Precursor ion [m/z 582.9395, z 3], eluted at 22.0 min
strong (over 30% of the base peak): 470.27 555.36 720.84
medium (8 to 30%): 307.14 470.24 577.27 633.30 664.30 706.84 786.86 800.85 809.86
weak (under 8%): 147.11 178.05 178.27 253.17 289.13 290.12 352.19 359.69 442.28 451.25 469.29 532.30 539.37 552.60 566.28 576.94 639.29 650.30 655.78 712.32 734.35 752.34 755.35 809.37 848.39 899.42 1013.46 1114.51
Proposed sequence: RSPEYTNC[Carbamidomethyl]RYLC[Carbamidomethyl]K - almost certain, 99%
Modified residues: carbamidomethylation on C8 and carbamidomethylation on C12
Theoretical neutral mass: 1745.7978 Da
Precursor mass error: -0.6 ppm
Intensity explained: 38%
Cleavages seen: 8 of 12
Measured neutral mass: 1745.797 Da
Residues the ladder does not order: R1-S2, P3-E4, C8-Y10
Marked peaks: b11^2 720.84, b4 470.24, y2 307.14, b12^2 800.85, b10^2 664.30, y12-H2O^2 786.86, b5 633.30, p-NH3^3 577.27, y1 147.11, y7 1013.46, y11^2 752.34, p-H2O^3 576.94, y9^2 639.29, b11-NH3^2 712.32, y6 899.42, b6 734.35, y2-NH3 290.12, y2-H2O 289.13, y8 1114.51, b7 848.39, b10-NH3^2 655.78

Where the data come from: Species listed for the study: Homo sapiens and Mus musculus. Sample details: genotype: JMJD5 catalytically dead mutant. enzyme=trypsin. Instrument = Orbitrap Fusion Lumos; fragmentation = HCD.